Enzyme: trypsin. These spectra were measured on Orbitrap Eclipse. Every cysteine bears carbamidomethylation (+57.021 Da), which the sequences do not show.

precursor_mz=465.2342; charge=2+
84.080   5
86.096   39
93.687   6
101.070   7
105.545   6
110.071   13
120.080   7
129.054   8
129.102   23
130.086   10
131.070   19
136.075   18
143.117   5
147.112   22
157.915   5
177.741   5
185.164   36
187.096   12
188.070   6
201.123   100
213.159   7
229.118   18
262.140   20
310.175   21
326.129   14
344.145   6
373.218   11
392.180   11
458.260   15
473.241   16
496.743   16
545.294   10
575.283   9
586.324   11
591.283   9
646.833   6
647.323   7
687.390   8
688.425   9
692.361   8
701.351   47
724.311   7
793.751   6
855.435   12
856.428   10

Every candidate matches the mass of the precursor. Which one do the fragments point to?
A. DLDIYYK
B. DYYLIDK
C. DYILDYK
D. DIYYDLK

A: DLDIYYK.

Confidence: 99%
Peak assignments:
84.08,imm. K-NH3
86.10,imm. L/I
129.10,y1-H2O
130.09,y1-NH3
136.08,imm. Y
147.11,y1
201.12,a2
229.12,b2
310.18,y2
344.15,b3
392.18,internal DIY
473.24,y3
586.32,y4
701.35,y5